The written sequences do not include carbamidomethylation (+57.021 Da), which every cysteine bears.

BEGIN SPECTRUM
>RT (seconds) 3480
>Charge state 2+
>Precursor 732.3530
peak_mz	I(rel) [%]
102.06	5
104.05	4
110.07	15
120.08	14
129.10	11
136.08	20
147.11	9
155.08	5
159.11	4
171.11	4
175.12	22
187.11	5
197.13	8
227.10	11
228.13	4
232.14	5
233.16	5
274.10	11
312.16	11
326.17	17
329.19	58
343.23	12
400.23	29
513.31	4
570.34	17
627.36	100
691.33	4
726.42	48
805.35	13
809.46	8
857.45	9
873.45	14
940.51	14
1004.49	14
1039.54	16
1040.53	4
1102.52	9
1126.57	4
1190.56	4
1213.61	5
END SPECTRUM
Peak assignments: {"102.06": "Imm-E", "104.05": "Imm-M", "155.08": "internal PG", "159.11": "a2", "171.11": "internal GL", "175.12": "y1", "187.11": "b2", "228.13": "internal GGL", "232.14": "y2", "274.10": "internal SGE", "312.16": "y3-NH3", "329.19": "y3", "400.23": "y4", "513.31": "y5", "570.34": "y6", "627.36": "y7", "726.42": "y8", "809.46": "y9-CH4SO", "873.45": "y9", "1004.49": "y10", "1126.57": "y12-CH4SO", "1190.56": "y12"}
Best candidate: VSSGEMM(ox)VGGLAPGR
Estimated confidence: moderate, 70%
Alternative assignments: VSSGEM(ox)MVGGLAPGR - very low, 25%
Protein: Glial fibrillary acidic protein (GFAP, P14136)
Position in protein: 15-29
Protein's organism: Homo sapiens

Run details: Organism(s): Homo sapiens. The sample: material: tumor tissue; clinical group: adamantinomatous craniopharyngioma. Enzymatic digestion was performed using trypsin. Spectra were recorded on Q Exactive Plus using HCD fragmentation.